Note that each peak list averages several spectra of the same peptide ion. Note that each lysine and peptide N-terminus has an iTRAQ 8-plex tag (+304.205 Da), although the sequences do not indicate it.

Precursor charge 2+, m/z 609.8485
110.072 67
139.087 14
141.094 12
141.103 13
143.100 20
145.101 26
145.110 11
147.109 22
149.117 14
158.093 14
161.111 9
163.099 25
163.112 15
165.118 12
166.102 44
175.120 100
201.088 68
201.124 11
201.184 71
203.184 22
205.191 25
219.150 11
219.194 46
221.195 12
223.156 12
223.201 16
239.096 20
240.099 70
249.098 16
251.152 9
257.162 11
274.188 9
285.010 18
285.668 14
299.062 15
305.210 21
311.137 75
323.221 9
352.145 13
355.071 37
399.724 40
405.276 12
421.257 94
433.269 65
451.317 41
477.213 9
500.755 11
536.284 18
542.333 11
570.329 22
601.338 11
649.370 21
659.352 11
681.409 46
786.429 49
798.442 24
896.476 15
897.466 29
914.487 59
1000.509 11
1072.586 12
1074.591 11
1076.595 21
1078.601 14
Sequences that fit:
1. QHIDFVR | 0.99
Molecular formula: C48[13C]7H87N16[15N]O14
Calculated monoisotopic mass: 1217.6824 Da
Protein's organism: Escherichia coli
Order not fixed by the main ion series: none
Fragment annotation:
m/z 110.07: imm. H
m/z 158.09: y1-NH3
m/z 175.12: y1
m/z 257.16: y2-NH3
m/z 274.19: y2
m/z 305.21: cleaved tag
m/z 399.72: b4++
m/z 405.28: a1
m/z 421.26: y3
m/z 433.27: b1
m/z 536.28: y4
m/z 542.33: a2
m/z 570.33: b2
m/z 601.34: p-NH3++
m/z 649.37: y5
m/z 786.43: y6
m/z 798.44: b4

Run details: Organism of origin: Escherichia coli. The peptide ions were fragmented by HCD.